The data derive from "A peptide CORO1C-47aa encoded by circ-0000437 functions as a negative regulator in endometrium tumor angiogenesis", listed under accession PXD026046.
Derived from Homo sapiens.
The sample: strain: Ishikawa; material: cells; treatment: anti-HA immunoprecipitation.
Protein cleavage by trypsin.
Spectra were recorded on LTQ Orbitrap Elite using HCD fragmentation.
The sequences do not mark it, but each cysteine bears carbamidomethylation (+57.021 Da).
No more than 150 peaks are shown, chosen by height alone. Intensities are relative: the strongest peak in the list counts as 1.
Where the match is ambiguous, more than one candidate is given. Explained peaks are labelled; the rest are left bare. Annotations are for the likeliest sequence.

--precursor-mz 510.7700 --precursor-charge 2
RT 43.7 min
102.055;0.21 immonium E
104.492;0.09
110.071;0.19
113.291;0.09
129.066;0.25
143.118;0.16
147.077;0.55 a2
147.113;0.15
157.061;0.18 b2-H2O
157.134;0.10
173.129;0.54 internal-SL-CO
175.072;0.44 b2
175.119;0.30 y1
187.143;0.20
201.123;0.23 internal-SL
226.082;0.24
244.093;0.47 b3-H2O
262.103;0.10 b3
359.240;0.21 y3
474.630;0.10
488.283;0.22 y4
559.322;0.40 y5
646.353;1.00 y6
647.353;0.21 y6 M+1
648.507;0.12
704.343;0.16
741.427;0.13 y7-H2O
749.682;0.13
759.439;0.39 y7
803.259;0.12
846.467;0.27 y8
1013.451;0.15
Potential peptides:
#1 SSSLSAEAIR (confident, 99%)
Formula: C41H73N13O17
Calculated monoisotopic mass: 1019.5247 Da
Error: +0.7 ppm
Protein match: Spectrin beta chain, non-erythrocytic 1 (SPTBN1, Q01082)
Position in protein: 1555-1564
Observed mass: 1019.525 Da
Specificity: one end was not made by the enzyme